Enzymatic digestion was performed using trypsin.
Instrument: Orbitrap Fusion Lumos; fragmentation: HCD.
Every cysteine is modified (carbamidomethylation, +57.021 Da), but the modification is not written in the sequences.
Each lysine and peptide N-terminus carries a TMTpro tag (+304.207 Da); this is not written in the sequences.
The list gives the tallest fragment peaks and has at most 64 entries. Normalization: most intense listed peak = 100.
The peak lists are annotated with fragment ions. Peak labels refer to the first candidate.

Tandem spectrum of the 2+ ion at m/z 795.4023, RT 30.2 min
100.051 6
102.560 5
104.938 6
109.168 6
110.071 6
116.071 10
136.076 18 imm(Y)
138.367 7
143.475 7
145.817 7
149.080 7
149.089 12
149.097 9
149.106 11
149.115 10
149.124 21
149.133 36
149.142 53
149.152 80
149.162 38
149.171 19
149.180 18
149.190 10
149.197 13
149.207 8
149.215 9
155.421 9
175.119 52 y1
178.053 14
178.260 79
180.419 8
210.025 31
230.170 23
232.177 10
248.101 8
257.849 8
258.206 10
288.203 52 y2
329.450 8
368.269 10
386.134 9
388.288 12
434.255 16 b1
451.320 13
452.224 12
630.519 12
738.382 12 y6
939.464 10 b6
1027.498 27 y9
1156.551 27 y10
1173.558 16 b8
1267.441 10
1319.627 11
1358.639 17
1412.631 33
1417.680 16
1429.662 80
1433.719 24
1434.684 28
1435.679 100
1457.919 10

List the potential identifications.
EETSTSYAELR - 99%